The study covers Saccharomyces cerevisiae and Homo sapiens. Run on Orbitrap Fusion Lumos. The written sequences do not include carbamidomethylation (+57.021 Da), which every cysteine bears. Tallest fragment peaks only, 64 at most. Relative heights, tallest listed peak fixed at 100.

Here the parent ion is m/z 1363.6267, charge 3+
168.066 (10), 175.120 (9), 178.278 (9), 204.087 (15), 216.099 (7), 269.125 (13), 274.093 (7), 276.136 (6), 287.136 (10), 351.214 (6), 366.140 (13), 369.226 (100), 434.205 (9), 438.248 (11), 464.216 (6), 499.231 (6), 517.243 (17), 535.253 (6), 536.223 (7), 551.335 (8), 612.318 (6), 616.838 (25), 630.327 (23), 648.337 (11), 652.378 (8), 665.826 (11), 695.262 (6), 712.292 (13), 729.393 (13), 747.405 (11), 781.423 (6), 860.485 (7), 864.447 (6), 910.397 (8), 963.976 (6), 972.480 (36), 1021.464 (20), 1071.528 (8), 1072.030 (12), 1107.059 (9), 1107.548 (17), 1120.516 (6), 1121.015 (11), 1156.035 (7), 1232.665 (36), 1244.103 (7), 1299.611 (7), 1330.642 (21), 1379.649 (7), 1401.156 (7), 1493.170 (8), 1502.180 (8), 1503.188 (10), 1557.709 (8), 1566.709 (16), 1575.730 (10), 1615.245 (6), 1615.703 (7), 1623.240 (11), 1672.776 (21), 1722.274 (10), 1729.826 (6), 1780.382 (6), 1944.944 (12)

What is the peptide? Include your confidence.
ASQFTIVLEDEGSQGTDAPTPGNAENEPPEKETLS[Phospho]PPR (secure, 99%)

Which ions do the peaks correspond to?
175.120 y1+
216.099 int(SQ)
269.125 b3-H2O+
276.136 int(QF)
287.136 b3+
351.214 y3-H2O+
369.226 y3+
434.205 b4+
438.248 y4-H3PO4+
464.216 int(SQFT)
517.243 b5-H2O+
535.253 b5+
536.223 y4+
551.335 y5-H3PO4+
616.838 y11-H3PO4++
630.327 b6-H2O+
648.337 b6+
652.378 y6-H3PO4+
665.826 y11++
729.393 b7-H2O+
747.405 b7+
781.423 y7-H3PO4+
860.485 b8+
1021.464 y18++
1071.528 y20-H3PO4++
1072.030 y20-H3PO4++ isotope
1107.059 y21-H3PO4++
1107.548 y21-H3PO4++ isotope
1120.516 y20++
1121.015 y20++ isotope
1156.035 y21++
1232.665 y11-H3PO4+
1330.642 y11+
1379.649 y27-H3PO4++
1493.170 y28++